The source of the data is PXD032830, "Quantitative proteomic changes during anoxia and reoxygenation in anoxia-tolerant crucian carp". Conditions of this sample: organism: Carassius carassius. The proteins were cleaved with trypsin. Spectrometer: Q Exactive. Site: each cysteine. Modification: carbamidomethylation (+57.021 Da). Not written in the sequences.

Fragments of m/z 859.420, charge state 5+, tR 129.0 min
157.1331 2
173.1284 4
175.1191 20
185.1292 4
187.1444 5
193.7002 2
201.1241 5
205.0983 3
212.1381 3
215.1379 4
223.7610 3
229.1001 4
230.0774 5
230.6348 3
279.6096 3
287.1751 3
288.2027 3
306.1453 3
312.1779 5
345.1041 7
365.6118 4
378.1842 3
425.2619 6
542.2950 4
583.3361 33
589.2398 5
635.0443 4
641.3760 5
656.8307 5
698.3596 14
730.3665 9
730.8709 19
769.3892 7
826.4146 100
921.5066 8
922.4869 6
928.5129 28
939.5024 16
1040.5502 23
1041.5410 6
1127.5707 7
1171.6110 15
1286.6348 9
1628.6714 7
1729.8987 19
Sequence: ITDSLAQQHTHLNIVGLVGSIDNDFCGTDMTIGADSALHR
Chance of being right: 0.90
Modifications: only the fixed ones
Molecular formula: C181H290N54O63S2
Calculated mass: 4292.0590 Da
Share of listed intensity explained: 68%
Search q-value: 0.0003
Observed mass: 4292.064 Da
Labelled peaks:
157.13	internal LA-CO
173.13	internal SL-CO
175.12	y1
185.13	internal LA
187.14	a2
201.12	internal SL
215.14	b2
230.08	internal DN
312.18	y2
345.10	internal DND
425.26	y3
583.34	y5
698.36	y6
730.37	b13++
769.39	y7
826.41	y8
921.51	b17++
922.49	y9-NH3
939.50	y9
1040.55	y10
1171.61	y11
1286.63	y12